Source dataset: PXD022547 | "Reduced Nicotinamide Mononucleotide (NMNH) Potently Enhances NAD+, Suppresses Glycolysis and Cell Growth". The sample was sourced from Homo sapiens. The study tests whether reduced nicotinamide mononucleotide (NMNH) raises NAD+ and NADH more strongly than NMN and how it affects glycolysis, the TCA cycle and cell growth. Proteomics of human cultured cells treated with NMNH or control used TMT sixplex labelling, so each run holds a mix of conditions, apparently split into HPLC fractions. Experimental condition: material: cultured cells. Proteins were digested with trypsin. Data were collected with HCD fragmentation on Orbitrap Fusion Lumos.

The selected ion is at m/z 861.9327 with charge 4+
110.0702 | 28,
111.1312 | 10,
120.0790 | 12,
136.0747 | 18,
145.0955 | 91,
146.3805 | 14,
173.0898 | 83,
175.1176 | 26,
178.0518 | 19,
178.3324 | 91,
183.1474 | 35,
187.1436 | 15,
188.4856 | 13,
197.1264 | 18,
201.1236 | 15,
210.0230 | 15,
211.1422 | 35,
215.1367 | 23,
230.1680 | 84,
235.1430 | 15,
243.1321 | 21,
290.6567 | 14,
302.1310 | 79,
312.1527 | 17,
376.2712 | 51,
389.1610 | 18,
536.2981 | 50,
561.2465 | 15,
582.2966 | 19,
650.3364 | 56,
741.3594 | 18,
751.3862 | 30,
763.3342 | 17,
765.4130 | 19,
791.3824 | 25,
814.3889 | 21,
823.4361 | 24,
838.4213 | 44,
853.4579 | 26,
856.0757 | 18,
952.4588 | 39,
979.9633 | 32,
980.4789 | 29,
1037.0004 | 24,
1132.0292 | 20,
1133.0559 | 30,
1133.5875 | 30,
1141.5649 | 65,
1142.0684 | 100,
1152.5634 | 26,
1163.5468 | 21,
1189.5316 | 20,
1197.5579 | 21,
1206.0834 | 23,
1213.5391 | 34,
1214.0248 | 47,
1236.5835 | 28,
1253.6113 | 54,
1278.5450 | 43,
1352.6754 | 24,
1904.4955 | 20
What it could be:
1. TAELSGSSSTLEPIISSSAHHVTTVNSTNC[Carbamidomethyl]K[TMT6plex] | 0.90
PTMs: carbamidomethylation on C30 and a TMT 6/10/11-plex tag on K31; Formula: C140[13C]4H239N40[15N]O54S; Bonds covered: 14 of 30; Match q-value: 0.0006; Source protein: Nuclear pore complex protein Nup153 (NUP153, P49790); Position in protein: 556-586; Stretches of unproven order: T1-A2, L4-L11, P13-I15, S16-H21, T24-V25
Peak annotations:
imm(H): 110.0702
a2: 145.0955
b2: 173.0898
cleaved tag: 230.1680
b3: 302.1310
y1: 376.2712
y2: 536.2981
y3: 650.3364
y4: 751.3862
y5: 838.4213
y6: 952.4588
y16²⁺: 979.9633
y19-NH3²⁺: 1133.0559
y19²⁺: 1141.5649
y19²⁺ M+1: 1142.0684
y8: 1152.5634
y20²⁺: 1206.0834
y9-NH3: 1236.5835
y9: 1253.6113
y10: 1352.6754